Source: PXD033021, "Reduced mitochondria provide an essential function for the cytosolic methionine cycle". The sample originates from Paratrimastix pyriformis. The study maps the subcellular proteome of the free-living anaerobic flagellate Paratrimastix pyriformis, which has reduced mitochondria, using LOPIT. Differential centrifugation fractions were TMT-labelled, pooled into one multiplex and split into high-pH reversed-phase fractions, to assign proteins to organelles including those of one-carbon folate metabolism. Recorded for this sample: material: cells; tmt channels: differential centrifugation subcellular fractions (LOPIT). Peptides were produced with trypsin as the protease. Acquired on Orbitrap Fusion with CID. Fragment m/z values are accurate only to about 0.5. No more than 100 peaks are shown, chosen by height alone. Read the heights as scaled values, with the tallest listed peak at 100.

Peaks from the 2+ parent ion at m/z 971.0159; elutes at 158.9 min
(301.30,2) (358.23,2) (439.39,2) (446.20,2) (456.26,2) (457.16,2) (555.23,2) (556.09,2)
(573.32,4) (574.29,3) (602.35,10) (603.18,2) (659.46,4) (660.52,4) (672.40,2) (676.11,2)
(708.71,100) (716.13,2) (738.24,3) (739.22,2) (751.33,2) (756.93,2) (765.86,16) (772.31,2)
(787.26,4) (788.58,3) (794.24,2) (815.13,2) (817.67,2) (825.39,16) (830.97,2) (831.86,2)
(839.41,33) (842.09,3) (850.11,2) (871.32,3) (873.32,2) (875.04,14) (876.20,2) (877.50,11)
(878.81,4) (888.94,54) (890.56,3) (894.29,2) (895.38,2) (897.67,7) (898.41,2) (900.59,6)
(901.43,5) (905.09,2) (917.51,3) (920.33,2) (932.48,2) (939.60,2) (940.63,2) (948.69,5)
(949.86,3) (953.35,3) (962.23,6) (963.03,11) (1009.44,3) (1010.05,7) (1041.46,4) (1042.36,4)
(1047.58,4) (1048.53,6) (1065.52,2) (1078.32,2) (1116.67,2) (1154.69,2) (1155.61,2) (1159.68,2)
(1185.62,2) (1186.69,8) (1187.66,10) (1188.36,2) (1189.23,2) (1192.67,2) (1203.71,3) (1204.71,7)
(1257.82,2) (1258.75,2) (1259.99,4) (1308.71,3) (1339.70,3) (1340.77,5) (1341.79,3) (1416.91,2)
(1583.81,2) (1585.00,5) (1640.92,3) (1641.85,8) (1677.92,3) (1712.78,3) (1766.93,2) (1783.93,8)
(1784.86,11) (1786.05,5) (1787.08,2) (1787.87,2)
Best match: (+229.16)-AGPFGQIFRPDNFVF 99%
Modified residues: a TMT 6/10/11-plex tag on the N-terminus | Precursor error: +1.3 ppm | Matched intensity: 51% | Bond coverage: 12 of 14 | Precursor neutral mass: 1940.017 Da | Peptide ends: one end was not made by the enzyme | Order taken from the database: P3-F4, P10-D11
Peak identities: 301.30 b(1) | 358.23 b(2) | 602.35 b(4) | 603.18 b(4) isotope | 659.46 b(5) | 708.71 b(11)²⁺ | 738.24 y(6) | 739.22 y(6) isotope | 765.86 b(12)²⁺ | 787.26 b(6) | 839.41 b(13)²⁺ | 877.50 y(7)-NH3 | 888.94 b(14)²⁺ | 900.59 b(7) | 1041.46 y(8) | 1047.58 b(8) | 1154.69 y(9) | 1155.61 y(9) isotope | 1186.69 b(9)-NH3 | 1203.71 b(9) | 1339.70 y(11) | 1583.81 y(13) | 1640.92 y(14)